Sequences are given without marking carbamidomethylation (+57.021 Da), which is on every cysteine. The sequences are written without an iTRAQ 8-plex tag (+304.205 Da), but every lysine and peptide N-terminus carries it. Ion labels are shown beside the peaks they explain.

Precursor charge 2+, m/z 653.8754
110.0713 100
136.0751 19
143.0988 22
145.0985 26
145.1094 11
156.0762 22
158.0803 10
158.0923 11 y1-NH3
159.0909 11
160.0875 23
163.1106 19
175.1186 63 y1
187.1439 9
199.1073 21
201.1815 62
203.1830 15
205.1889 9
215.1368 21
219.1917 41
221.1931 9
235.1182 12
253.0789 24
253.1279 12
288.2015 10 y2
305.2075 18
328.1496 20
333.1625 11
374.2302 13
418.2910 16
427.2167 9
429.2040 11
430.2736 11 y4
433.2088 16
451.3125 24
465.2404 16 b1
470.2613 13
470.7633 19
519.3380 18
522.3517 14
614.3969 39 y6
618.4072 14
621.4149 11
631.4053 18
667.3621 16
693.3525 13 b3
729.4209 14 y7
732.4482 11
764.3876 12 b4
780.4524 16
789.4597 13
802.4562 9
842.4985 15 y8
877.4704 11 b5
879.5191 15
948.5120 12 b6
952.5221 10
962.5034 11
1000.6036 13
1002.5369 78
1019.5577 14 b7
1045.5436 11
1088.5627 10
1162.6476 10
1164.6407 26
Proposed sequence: CLDALAALR
How sure: 99%
Formula: C49[13C]7H99N16[15N]O16S; Explained intensity: 19%; Bond coverage: 8 of 8; From protein: Zinc finger RNA-binding protein (C7M84_023410, A0A3R7Q1B7); Residues: 184-192; Observed mass: 1305.736 Da; Residues whose order the peaks leave open: none

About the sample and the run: The biological material was derived from Penaeus vannamei. The sample: material: hepatopancreas; treatment: white spot syndrome virus infection; time: 12 h post infection. The proteins had been digested by trypsin. The data come from Q Exactive HF.